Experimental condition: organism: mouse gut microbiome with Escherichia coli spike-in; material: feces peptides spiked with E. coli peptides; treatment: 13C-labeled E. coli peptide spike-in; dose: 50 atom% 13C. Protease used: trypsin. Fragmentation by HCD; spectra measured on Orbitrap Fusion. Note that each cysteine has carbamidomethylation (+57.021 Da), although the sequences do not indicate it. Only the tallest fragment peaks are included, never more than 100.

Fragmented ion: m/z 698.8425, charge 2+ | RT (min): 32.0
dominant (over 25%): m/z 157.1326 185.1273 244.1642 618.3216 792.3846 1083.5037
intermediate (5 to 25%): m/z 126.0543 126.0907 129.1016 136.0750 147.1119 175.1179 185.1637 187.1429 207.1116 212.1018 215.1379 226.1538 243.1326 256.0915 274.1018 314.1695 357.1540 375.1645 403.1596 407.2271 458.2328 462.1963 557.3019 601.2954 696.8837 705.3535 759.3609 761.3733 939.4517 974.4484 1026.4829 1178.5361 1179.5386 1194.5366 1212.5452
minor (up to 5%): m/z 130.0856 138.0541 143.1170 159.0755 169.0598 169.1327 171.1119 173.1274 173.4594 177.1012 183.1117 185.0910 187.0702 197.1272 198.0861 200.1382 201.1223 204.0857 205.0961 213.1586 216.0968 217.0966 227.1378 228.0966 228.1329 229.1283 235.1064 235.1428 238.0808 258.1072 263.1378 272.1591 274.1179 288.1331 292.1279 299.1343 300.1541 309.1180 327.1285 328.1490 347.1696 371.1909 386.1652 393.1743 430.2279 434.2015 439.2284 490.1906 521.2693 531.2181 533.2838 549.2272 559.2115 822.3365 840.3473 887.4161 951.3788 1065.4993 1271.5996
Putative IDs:
* ALEGSFSSPNYPK - very strong, 99%
Chemical formula: C63H93N15O21
Monoisotopic mass: 1395.6670 Da
Mass error: +2.4 ppm
Intensity explained: 70%
Cleavages seen: 11 of 12
Order not fixed by the main ion series: A1-L2
Assigned peaks: 129.1016 -> y1-H2O | 130.0856 -> y1-NH3 | 136.0750 -> immonium Y | 147.1119 -> y1 | 157.1326 -> a2 | 159.0755 -> int EG-CO | 169.0598 -> int EG-H2O | 185.0910 -> int SP | 185.1273 -> b2 | 187.0702 -> int EG | 207.1116 -> int SF-CO | 212.1018 -> int PN | 215.1379 -> int LE-CO | 217.0966 -> int SF-H2O | 226.1538 -> y2-H2O | 227.1378 -> y2-NH3 | 235.1064 -> int SF | 243.1326 -> int LE | 244.1642 -> y2 | 256.0915 -> int EGS-H2O | 274.1018 -> int EGS | 274.1179 -> int GSF-H2O | 292.1279 -> int GSF | 299.1343 -> int SPN | 300.1541 -> int LEG | 314.1695 -> b3 | 371.1909 -> b4 | 375.1645 -> int PNY | 386.1652 -> int SSPN | 407.2271 -> y3 | 462.1963 -> int SPNY | 521.2693 -> y4 | 601.2954 -> y5-NH3 | 618.3216 -> y5 | 705.3535 -> y6 | 792.3846 -> y7 | 939.4517 -> y8 | 1026.4829 -> y9 | 1065.4993 -> y10-H2O | 1083.5037 -> y10 | 1194.5366 -> y11-H2O | 1212.5452 -> y11